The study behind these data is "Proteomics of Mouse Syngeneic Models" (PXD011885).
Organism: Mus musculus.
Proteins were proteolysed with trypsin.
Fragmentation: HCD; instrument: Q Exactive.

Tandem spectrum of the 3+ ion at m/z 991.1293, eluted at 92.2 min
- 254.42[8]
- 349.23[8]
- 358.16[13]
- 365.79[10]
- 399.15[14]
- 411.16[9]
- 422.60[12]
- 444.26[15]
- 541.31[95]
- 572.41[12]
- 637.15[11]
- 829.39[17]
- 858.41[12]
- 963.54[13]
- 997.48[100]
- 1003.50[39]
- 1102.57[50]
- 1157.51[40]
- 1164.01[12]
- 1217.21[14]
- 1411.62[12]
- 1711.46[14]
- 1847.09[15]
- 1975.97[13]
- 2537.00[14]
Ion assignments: 444.26 is y4, 541.31 is y5 +P, 829.39 is y7 +C[+57.0215]Q, 997.48 is y9 +PA, 1157.51 is y10 +C[+57.0215], 1003.50 is b8, 1102.57 is b9 +V, 399.15 is int. PDGE
Candidate peptides:
* C[+57.0215]LRPALYEVPDGEWQC[+57.0215]PAC[+57.0215]QPPTAR 0.90
PTMs: carbamidomethylation on C1, carbamidomethylation on C16 and carbamidomethylation on C19
Formula: C128H195N37O39S3
Theoretical neutral mass: 2970.3575 Da
Intensity explained: 65%
Protein: Tyrosine-protein kinase BAZ1B (Baz1b, Q9Z277)
Protein's organism: Mus musculus
Neutral mass: 2970.366 Da
Order not fixed by the main ion series: C1-E8, P10-Q15, P17-A18, C19-Q20, P22-R25